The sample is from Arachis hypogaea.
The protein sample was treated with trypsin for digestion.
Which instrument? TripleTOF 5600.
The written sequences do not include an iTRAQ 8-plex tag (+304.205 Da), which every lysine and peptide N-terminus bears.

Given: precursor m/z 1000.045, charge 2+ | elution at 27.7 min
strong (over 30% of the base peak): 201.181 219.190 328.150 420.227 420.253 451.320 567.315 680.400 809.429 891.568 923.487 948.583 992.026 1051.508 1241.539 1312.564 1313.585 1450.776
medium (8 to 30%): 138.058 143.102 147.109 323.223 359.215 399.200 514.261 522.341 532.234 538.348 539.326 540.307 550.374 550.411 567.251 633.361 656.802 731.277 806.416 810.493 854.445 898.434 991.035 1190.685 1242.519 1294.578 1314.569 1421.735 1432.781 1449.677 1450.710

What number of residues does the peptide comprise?
12 residues in total.

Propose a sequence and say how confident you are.
DFIENQGPMLVK, probability 99%

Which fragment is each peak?
y1	451.320
b2	567.315
b3	680.400
b4	809.429
y5	891.568
b5	923.487
y6	948.583
y8	1190.685

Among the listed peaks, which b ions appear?
b2, b3, b4 and b5.

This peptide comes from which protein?
Isochorismatase-like domain-containing protein (Ahy_B09g094918, A0A444XCK0), residues 96 to 107 (not unique: other genes encoding it, 1).

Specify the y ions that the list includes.
y1, y5, y6 and y8.

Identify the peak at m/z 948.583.
The ion y6 accounts for m/z 948.583: the last 6 residues (GPMLVK), charge 1+.